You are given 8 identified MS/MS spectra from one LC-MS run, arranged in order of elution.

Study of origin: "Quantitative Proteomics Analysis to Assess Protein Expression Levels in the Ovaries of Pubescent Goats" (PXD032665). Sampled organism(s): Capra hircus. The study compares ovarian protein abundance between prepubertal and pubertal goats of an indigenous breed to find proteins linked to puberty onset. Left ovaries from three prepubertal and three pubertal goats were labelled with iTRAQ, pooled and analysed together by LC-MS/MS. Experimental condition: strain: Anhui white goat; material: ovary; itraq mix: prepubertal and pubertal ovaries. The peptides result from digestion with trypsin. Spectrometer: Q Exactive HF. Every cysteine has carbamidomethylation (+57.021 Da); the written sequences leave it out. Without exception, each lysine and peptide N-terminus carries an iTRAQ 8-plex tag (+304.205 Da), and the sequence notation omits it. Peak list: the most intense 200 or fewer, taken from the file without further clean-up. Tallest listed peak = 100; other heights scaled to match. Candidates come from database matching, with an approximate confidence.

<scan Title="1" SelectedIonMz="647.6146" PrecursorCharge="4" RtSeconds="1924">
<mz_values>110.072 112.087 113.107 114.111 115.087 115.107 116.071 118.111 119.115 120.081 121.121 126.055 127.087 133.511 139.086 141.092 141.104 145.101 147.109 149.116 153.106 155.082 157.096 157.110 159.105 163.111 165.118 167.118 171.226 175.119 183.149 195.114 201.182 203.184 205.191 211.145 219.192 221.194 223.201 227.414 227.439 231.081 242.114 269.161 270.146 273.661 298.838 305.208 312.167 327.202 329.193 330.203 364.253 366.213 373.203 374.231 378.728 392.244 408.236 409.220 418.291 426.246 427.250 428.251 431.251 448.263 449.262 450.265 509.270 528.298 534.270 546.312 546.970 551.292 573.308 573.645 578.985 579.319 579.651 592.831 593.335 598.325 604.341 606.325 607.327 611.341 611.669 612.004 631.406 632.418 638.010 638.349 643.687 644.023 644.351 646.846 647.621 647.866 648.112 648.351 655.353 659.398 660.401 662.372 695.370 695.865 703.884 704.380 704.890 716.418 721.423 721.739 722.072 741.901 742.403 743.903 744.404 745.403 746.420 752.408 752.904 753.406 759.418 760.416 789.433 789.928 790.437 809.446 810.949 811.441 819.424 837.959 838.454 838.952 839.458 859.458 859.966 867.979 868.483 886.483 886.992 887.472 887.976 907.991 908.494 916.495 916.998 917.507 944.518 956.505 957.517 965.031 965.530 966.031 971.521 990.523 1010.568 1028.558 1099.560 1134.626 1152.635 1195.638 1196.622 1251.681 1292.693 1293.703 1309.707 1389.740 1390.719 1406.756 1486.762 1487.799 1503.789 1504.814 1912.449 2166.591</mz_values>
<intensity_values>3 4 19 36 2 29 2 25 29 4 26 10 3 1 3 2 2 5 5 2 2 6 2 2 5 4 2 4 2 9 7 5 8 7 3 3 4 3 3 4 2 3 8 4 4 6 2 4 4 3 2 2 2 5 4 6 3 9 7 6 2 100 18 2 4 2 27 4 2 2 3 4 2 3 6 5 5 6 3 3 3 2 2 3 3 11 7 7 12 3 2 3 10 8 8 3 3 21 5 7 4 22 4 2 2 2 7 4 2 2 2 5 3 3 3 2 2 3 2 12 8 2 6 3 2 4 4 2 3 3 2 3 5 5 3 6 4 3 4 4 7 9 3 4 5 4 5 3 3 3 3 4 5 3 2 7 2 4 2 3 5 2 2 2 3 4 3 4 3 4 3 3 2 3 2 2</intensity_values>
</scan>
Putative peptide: SGPLPPPPAERPPPPVRDPPGR [90%]
Explained intensity: 57%
Ion assignments:
y4+: 426.246
tag reporter: 114.111
tag reporter: 119.115
tag reporter: 115.107
b2+: 449.262
tag reporter: 121.121
tag reporter: 118.111
b4+: 659.398
tag reporter: 113.107
y4+ isotope: 427.250
a4+: 631.406
y17+++: 611.341
y18+++: 643.687
y1+: 175.119
b1+: 392.244
y18+++ isotope: 644.023
PPPAER internal: 648.351
y4-H2O+: 408.236
PL-CO internal: 183.149
y16+++ isotope: 579.319
GP internal: 155.082
y4-NH3+: 409.220
y16-NH3++: 859.458
y17-NH3++ isotope: 908.494
PP internal: 195.114
y17++ isotope: 916.998
y16+++: 578.985
y18++ isotope: 965.530
PP-CO internal: 167.118
y16++ isotope: 868.483
b13-H2O++: 790.437
y3-NH3+: 312.167
y16-NH3++ isotope: 859.966
b2-H2O+: 431.251
y18++: 965.031
b3+: 546.312
immonium R-NH3: 112.087
y17-NH3++: 907.991
b2+ isotope: 450.265
b4+ isotope: 660.401
y17++: 916.495
b12-NH3++: 742.403
y16++: 867.979
y17++ 2nd isotope: 917.507
y18++ 2nd isotope: 966.031
PL internal: 211.145
GP-CO internal: 127.087
y11++ isotope: 593.335
y18-NH3++: 956.505
PPAER internal: 551.292
y15-NH3++: 810.949
y16+++ 2nd isotope: 579.651
y11++: 592.831
y1-H2O+: 157.110
y12-NH3++: 662.372
a1+: 364.253
b3-H2O+: 528.298
y4+ 2nd isotope: 428.251
y3+: 329.193

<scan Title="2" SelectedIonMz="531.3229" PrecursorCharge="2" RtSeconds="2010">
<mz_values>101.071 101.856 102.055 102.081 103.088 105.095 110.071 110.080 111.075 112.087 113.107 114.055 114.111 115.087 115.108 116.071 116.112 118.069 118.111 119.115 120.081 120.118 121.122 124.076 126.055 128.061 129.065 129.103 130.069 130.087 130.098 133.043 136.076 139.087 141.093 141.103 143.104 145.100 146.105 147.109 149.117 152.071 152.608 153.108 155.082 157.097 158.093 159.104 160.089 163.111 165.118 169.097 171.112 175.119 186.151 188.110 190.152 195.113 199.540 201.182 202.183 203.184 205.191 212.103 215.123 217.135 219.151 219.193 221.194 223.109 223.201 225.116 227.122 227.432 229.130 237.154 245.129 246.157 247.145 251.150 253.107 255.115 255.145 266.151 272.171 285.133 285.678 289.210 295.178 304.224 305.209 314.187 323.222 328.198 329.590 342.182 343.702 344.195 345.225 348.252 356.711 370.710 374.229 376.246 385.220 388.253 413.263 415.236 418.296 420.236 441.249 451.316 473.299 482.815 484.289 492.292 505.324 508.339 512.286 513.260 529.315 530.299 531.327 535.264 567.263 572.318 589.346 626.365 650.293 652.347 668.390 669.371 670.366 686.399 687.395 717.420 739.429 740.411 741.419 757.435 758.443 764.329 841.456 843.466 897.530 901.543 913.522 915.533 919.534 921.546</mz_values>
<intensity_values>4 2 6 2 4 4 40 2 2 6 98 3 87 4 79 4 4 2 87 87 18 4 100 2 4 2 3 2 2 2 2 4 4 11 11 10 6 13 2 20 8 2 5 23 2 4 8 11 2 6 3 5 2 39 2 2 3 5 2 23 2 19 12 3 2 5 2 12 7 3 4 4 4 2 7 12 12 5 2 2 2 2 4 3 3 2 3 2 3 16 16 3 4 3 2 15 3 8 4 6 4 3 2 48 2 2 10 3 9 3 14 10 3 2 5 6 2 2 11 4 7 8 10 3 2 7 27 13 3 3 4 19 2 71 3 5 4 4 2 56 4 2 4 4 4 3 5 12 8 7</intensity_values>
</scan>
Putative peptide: APPFVAR [98%]
Explained intensity: 56% | Protein match: DNA polymerase delta interacting protein 2 (POLDIP2, A0A452FZZ4) | Protein positions: 208-214
Ion assignments:
tag reporter: 121.122
tag reporter: 113.107
tag reporter: 114.111
tag reporter: 118.111
tag reporter: 119.115
tag reporter: 115.108
y6+: 686.399
b1+: 376.246
y1+: 175.119
y5+: 589.346
y6-NH3+: 669.371
PPF internal: 342.182
PPFV internal: 441.249
PPFVA internal: 512.286
p++: 531.327
PFV internal: 344.195
y1-NH3+: 158.093
y5-NH3+: 572.318
y2-NH3+: 229.130
a1+: 348.252
y4+: 492.292
immonium R-NH3: 112.087
b4+: 717.420
y2+: 246.157
y3+: 345.225
tag reporter: 120.118
tag reporter: 116.112
y3-NH3+: 328.198
y6++: 343.702
b2+: 473.299
y5++: 295.178
PFVA internal: 415.236

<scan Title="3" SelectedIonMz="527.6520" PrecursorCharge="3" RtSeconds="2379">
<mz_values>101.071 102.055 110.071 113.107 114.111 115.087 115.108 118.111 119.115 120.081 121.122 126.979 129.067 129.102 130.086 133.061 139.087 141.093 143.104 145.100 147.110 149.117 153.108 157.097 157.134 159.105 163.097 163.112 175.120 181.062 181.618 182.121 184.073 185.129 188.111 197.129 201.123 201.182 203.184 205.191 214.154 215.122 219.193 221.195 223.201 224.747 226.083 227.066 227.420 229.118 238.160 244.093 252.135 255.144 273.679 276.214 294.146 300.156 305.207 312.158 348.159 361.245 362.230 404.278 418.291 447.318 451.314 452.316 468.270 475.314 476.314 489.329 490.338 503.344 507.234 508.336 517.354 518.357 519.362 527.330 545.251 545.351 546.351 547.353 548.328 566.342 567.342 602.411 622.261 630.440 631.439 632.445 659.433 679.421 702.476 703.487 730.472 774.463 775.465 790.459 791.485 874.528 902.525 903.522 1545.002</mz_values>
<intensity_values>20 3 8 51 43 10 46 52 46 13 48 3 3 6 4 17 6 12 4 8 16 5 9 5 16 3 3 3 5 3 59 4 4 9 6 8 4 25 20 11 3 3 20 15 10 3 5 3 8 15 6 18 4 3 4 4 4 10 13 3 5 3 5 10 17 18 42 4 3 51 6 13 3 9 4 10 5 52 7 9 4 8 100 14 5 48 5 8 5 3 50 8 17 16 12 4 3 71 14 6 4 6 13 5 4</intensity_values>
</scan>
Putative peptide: GIALDPAMGK [90%]
Explained intensity: 51%
Ion assignments:
b3+: 546.351
b5+: 774.463
tag reporter: 118.111
a3+: 518.357
b2+: 475.314
tag reporter: 113.107
a4+: 631.439
tag reporter: 121.122
tag reporter: 119.115
tag reporter: 115.108
tag reporter: 114.111
y1+: 451.314
a2+: 447.318
b4+: 659.433
b3+ isotope: 547.353
b5+ isotope: 775.465
y2+: 508.336
a4+ isotope: 632.445
a3+ isotope: 519.362
b2+ isotope: 476.314
b1+: 362.230
y1+ isotope: 452.316

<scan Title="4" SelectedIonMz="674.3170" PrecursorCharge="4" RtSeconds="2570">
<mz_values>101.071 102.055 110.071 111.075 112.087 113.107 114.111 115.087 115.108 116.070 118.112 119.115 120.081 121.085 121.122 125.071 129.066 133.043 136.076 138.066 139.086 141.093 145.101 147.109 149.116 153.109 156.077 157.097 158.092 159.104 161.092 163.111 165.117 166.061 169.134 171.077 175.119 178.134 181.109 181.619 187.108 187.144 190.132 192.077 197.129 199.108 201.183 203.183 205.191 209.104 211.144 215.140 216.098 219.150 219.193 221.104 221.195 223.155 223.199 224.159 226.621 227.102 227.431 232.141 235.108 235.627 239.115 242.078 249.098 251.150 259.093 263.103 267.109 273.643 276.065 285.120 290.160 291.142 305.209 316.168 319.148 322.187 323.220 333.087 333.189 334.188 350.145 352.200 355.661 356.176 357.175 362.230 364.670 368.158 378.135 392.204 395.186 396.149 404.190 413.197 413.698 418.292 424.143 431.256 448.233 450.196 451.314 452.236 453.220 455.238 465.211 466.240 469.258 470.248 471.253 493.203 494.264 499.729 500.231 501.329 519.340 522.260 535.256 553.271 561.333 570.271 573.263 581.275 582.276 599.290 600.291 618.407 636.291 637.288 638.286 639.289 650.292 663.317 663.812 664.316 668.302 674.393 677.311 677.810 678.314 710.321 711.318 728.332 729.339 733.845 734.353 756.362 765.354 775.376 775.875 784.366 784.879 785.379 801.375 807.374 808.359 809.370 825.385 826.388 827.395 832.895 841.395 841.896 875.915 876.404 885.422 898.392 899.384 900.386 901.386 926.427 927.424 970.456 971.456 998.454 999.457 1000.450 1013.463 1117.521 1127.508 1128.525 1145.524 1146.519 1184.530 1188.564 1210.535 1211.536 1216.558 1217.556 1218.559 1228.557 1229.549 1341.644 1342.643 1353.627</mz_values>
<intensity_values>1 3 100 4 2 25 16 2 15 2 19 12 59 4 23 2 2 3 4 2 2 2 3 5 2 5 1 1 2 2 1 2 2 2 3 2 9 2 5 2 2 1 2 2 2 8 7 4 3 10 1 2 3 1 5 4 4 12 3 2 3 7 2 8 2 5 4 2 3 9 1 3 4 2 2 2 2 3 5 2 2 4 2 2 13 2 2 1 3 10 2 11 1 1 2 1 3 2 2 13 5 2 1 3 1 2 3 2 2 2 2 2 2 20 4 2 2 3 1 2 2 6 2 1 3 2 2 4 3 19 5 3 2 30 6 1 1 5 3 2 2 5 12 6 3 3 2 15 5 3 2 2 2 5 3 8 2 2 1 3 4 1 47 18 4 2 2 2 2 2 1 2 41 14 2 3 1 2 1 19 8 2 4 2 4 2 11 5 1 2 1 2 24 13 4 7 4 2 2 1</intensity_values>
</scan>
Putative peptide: GCDFDVFAHITNSTPEEHTGR [99%]
Explained intensity: 76%
Ion assignments:
immonium H: 110.071
y7+: 825.385
b5+: 899.384
b3+: 637.288
tag reporter: 113.107
b8+: 1216.558
tag reporter: 121.122
y4+: 470.248
b6+: 998.454
y5+: 599.290
tag reporter: 118.112
y7+ isotope: 826.388
tag reporter: 114.111
tag reporter: 115.108
y6+: 728.332
b5+ isotope: 900.386
y7++: 413.197
y3+: 333.189
b8+ isotope: 1217.556
tag reporter: 119.115
b9++: 677.311
HI-CO internal: 223.155
b7+: 1145.524
b1+: 362.230
AH internal: 209.104
y1+: 175.119
HI internal: 251.150
b4+: 784.366
TP internal: 199.108
y2+: 232.141
b6+ isotope: 999.457
PE internal: 227.102
y11+: 1228.557
b2+: 522.260
b9++ isotope: 677.810
b3+ isotope: 638.286
b7+ isotope: 1146.519
y4++: 235.627
y6+ isotope: 729.339
y7++ isotope: 413.698
y5+ isotope: 600.291
y14++: 775.376
AH-CO internal: 181.109
y4+ isotope: 471.253
EH internal: 267.109
y7-NH3+: 808.359
y7+ 2nd isotope: 827.395
immonium H isotope: 111.075
y9+: 1013.463
y10+: 1127.508
AHI internal: 322.187
b8+ 2nd isotope: 1218.559
HT-H2O internal: 221.104
y11+ isotope: 1229.549
y5-H2O+: 581.275
HT internal: 239.115
DF internal: 263.103
y6-H2O+: 710.321
immonium E: 102.055
y5-H2O++: 291.142
immonium C(cam): 133.043
y8+: 926.427
EH-H2O internal: 249.098
y4-H2O++: 226.621
TN internal: 216.098
y6-H2O++: 355.661
y7-H2O+: 807.374
y5-H2O+ isotope: 582.276
y14++ isotope: 775.875
b9++ 2nd isotope: 678.314
DF-CO internal: 235.108
HIT-H2O internal: 334.188
b9-H2O++: 668.302
y12+: 1341.644
y1-NH3+: 158.092
PEEH internal: 493.203
y7-H2O++: 404.190
a6+: 970.456
y4-H2O+: 452.236
y6-H2O+ isotope: 711.318
a2+: 494.264
b12++: 841.395
b5+ 2nd isotope: 901.386
FAHI internal: 469.258
IT-H2O internal: 197.129
immonium R-NH3: 112.087
b13-NH3++: 876.404
CD internal: 276.065
y11-NH3+: 1211.536
a4+: 756.362
EHT-H2O internal: 350.145
y4-NH3+: 453.220
b13-H2O++: 875.915
HITN internal: 466.240
VFAH internal: 455.238
y12+ isotope: 1342.643
a8+: 1188.564
EEH internal: 396.149
b12++ isotope: 841.896
b12-NH3++: 832.895
HI-CO internal isotope: 224.159
IT internal: 215.140
y11-H2O+: 1210.535
HIT internal: 352.200
a6+ isotope: 971.456
b9+: 1353.627
IT-CO internal: 187.144
y8+ isotope: 927.424
b3+ 2nd isotope: 639.289
EE internal: 259.093
EHT internal: 368.158
y6++: 364.670

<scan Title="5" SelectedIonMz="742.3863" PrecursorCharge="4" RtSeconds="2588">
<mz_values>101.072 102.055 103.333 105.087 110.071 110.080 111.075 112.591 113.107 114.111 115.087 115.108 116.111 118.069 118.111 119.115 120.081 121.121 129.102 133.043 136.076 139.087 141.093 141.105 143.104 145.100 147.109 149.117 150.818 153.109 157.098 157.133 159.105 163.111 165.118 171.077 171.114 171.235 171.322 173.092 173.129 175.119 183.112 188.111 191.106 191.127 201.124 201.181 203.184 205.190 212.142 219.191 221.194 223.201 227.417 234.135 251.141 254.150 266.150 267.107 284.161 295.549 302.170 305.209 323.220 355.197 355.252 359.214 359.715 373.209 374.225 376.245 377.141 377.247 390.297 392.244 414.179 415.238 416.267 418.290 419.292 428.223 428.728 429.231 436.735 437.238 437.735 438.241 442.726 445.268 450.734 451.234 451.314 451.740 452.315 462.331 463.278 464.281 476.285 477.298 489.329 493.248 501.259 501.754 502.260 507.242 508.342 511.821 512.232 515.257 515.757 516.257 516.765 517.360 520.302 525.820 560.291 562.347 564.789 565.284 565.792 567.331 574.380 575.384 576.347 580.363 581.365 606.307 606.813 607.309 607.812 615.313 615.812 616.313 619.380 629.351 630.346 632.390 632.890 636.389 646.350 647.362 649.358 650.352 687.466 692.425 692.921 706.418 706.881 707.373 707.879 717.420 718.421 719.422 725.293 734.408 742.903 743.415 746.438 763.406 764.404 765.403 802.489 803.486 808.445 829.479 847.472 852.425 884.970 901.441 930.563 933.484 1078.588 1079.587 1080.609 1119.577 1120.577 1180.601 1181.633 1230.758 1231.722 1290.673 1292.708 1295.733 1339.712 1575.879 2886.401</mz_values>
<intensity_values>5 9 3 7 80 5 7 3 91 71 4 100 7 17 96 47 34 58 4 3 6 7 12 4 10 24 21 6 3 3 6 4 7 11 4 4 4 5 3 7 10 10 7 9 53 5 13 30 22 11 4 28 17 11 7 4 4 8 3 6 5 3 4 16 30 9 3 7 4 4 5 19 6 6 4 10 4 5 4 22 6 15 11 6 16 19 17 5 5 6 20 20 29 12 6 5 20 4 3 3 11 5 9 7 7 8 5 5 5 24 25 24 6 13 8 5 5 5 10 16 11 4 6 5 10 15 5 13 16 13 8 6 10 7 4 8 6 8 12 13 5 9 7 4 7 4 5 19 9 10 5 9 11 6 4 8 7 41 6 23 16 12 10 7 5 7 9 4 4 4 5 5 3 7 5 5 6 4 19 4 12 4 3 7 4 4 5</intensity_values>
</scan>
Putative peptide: ALCNHEVTVTAIGIGDM[+15.9949]FHEK [99%]
Explained intensity: 44% | Protein match: Collagen type VI alpha 2 chain (COL6A2, A0A8C2P5N3) | Protein positions: 819-839
Ion assignments:
tag reporter: 115.108
tag reporter: 118.111
tag reporter: 113.107
immonium H: 110.071
tag reporter: 114.111
tag reporter: 121.121
tag reporter: 119.115
y1+: 451.314
b6++ isotope: 515.757
b6++: 515.257
b6++ 2nd isotope: 516.257
b4+: 763.406
b5++ isotope: 451.234
b5++: 450.734
b1+: 376.245
whole tag: 305.209
b4+ isotope: 764.404
b8-NH3++: 606.813
y2+: 580.363
b8-NH3++ isotope: 607.309
b8-H2O++: 606.307
b4+ 2nd isotope: 765.403
b5++ 2nd isotope: 451.740
b2+: 489.329
b7++: 564.789
y3+: 717.420
y4-NH3+: 847.472
immonium E: 102.055
b8-NH3++ 2nd isotope: 607.812
immonium H isotope: 111.075
y3++: 359.214
tag reporter: 116.111
b3+: 649.358
EVTV internal: 429.231
y1+ isotope: 452.315
b8++: 615.313
b1+ isotope: 377.247
TVT-H2O internal: 284.161
y2-H2O+: 562.347
y2+ isotope: 581.365
TVT internal: 302.170
y3++ isotope: 359.715
immonium C(cam): 133.043

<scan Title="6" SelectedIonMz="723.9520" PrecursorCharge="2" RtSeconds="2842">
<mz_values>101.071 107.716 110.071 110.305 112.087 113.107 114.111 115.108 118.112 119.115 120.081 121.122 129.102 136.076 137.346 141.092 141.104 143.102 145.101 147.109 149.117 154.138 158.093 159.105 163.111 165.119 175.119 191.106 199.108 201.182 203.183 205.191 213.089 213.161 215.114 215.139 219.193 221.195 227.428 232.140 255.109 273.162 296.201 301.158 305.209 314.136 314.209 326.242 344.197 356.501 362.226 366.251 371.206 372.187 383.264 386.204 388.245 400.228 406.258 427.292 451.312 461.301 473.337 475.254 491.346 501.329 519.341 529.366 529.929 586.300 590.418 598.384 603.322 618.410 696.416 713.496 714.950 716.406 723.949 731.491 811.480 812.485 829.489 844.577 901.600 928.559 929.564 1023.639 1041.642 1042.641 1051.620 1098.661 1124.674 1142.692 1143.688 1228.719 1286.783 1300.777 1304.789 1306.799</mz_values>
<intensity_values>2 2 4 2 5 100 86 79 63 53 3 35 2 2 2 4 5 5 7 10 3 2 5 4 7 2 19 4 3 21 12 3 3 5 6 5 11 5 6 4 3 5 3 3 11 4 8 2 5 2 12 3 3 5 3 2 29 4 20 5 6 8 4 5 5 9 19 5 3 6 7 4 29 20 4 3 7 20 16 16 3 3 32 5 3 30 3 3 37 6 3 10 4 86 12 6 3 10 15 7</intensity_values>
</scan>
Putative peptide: TLVLIGASGVGR [99%]
Explained intensity: 65% | Protein match: 55 kDa erythrocyte membrane protein (MPP1, A0A452ELI7) | Protein positions: 284-295
Ion assignments:
tag reporter: 113.107
tag reporter: 114.111
tag reporter: 115.108
tag reporter: 118.112
tag reporter: 119.115
y11+: 1041.642
tag reporter: 121.122
y9+: 829.489
y10+: 928.559
y7+: 603.322
b3+: 618.410
b1+: 406.258
y8+: 716.406
b2+: 519.341
y1+: 175.119
b4+: 731.491
p++: 723.949
b9-H2O+: 1098.661
b2-H2O+: 501.329
p-H2O++: 714.950
a3+: 590.418
y2-NH3+: 215.114
y7-NH3+: 586.300
y11+ isotope: 1042.641
LV internal: 213.161
b5+: 844.577
y1-NH3+: 158.093
immonium R-NH3: 112.087
a2+: 491.346
y5+: 475.254
y2+: 232.140
b6+: 901.600
y11-H2O+: 1023.639
y10+ isotope: 929.564
VLIG internal: 383.264
y9-H2O+ isotope: 812.485
b4-H2O+: 713.496
y9-H2O+: 811.480
y4-NH3+: 371.206
LVL internal: 326.242

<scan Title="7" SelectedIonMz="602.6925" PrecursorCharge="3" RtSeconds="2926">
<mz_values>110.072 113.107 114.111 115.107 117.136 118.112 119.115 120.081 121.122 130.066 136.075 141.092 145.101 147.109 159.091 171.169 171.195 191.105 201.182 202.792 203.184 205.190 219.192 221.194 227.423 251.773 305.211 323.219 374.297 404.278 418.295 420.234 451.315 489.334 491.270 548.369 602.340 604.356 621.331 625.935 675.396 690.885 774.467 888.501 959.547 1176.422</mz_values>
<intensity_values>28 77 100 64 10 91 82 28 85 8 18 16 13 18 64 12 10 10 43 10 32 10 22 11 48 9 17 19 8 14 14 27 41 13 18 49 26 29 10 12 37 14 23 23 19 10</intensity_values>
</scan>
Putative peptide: GEIAVNALWPK [99%]
Explained intensity: 61%
Ion assignments:
tag reporter: 114.111
tag reporter: 118.112
tag reporter: 121.122
tag reporter: 119.115
tag reporter: 113.107
immonium W: 159.091
tag reporter: 115.107
y2+: 548.369
y1+: 451.315
b4+: 675.396
b3+: 604.356
b6+: 888.501
b5+: 774.467
b7+: 959.547
b2+: 491.270
whole tag: 305.211

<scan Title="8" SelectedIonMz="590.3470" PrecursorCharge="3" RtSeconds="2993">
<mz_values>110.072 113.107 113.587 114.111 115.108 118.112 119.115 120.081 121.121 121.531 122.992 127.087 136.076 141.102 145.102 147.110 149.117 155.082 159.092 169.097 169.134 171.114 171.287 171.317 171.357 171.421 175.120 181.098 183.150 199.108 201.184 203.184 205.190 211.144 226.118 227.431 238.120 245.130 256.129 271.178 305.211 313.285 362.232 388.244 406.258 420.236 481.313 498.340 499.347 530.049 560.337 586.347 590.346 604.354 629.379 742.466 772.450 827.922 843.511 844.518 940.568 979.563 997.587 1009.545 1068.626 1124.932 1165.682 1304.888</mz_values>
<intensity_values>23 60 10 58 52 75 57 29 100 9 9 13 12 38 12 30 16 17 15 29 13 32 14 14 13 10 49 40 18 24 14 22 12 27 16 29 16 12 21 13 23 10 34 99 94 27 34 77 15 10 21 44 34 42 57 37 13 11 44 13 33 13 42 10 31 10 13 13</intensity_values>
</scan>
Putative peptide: TPTPAGPTIMPLIR [99%]
Explained intensity: 72%
Ion assignments:
tag reporter: 121.121
b1+: 406.258
y4+: 498.340
tag reporter: 118.112
tag reporter: 113.107
tag reporter: 114.111
y5+: 629.379
tag reporter: 119.115
tag reporter: 115.108
y1+: 175.120
y7+: 843.511
b3-H2O+: 586.347
b3+: 604.354
y9+: 997.587
PT-H2O internal: 181.098
PA-CO internal: 141.102
y6+: 742.466
p+++: 590.346
y4-NH3+: 481.313
y8+: 940.568
PT-CO internal: 171.114
y10+: 1068.626
PA internal: 169.097
PL internal: 211.144
PT internal: 199.108
whole tag: 305.211
GPT internal: 256.129
PL-CO internal: 183.150
GP internal: 155.082
PAG internal: 226.118
GPT-H2O internal: 238.120
y4+ isotope: 499.347
y9-H2O+: 979.563
y7+ isotope: 844.518
y11+: 1165.682
b5+: 772.450
GP-CO internal: 127.087
y2-NH3+: 271.178
IM internal: 245.130